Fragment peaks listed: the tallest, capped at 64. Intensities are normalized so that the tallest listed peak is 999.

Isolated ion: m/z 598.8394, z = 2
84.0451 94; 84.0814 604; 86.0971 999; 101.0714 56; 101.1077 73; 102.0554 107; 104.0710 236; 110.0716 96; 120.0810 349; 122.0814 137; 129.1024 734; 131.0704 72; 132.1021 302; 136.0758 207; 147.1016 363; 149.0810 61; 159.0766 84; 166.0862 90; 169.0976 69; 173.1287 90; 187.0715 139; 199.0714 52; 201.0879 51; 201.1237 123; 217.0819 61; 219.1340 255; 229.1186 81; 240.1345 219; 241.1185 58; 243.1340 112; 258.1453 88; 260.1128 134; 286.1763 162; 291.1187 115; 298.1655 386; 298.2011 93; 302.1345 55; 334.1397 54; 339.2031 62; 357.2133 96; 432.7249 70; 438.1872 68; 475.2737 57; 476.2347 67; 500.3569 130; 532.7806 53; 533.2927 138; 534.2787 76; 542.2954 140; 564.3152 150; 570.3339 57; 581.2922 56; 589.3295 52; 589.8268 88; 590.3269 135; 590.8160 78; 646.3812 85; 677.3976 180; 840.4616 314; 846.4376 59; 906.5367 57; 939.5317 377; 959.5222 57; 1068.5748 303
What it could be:
  KEVYLFERI (prob. 0.99)
Modified residues: none
Mass error: +3.5 ppm
Backbone bonds with an ion: 6 of 8
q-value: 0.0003
Peaks accounted for: 132.1021 (y1); 564.3152 (y4); 677.3976 (y5); 339.2031 (y5^2+); 840.4616 (y6); 939.5317 (y7); 1068.5748 (y8); 258.1453 (b2); 357.2133 (b3); 533.2927 (b8^2+); 240.1345 (b2-H2O); 241.1185 (b2-NH3); 101.1077 (a1); 589.8268 (p-H2O^2+); 590.3269 (p-NH3^2+); 201.1237 (internal EV-CO); 229.1186 (internal EV); 84.0451 (immonium E-H2O); 84.0814 (immonium K-NH3); 86.0971 (immonium L/I); 102.0554 (immonium E); 120.0810 (immonium F); 136.0758 (immonium Y)

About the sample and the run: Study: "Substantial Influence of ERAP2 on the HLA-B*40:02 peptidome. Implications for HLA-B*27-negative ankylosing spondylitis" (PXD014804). The material is from Homo sapiens. Sample details: strain: HMy2.C1R transfected with HLA-B*40:02; material: B lymphoblastoid cells; extract: HLA class I-bound peptides (W6/32 immunoaffinity, acid elution). No protease step here; the peptides were measured undigested. The spectra come from Q Exactive, and fragmentation was by HCD.